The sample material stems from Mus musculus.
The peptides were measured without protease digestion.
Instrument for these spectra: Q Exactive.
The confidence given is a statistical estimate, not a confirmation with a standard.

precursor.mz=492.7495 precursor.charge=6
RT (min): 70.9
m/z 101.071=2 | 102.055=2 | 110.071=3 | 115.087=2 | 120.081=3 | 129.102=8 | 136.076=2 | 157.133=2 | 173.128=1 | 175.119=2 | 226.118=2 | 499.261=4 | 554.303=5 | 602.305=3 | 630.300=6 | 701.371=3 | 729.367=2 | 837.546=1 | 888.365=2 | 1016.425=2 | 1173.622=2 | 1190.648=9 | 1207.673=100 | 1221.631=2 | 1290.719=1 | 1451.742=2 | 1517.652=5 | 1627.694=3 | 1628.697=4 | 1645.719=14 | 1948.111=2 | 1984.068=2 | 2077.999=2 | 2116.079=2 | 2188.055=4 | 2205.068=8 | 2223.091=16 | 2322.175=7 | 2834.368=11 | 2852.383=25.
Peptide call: VQRDMVQETQREEDHRREGLQVGR
Match confidence: fairly high, 90%
Precursor mass error: -0.2 ppm
Share of listed intensity explained: 74%
From protein: Mitotic interactor and substrate of PLK1 (Misp, Q9D279)
Location: 321-344
Measured neutral mass: 2950.453 Da
Stretches of unproven order: Q2-D4, Q7-E12, E13-D14, H15-G23
Labelled peaks:
101.071	immonium Q
102.055	immonium E
110.071	immonium H
175.119	y1
499.261	b4
602.305	a5
630.300	b5
701.371	a6
729.367	b6
1190.648	y10-NH3
1207.673	y10
1451.742	y12
2077.999	y17-NH3
2205.068	y18-H2O
2223.091	y18
2322.175	y19
2834.368	y23-H2O
2852.383	y23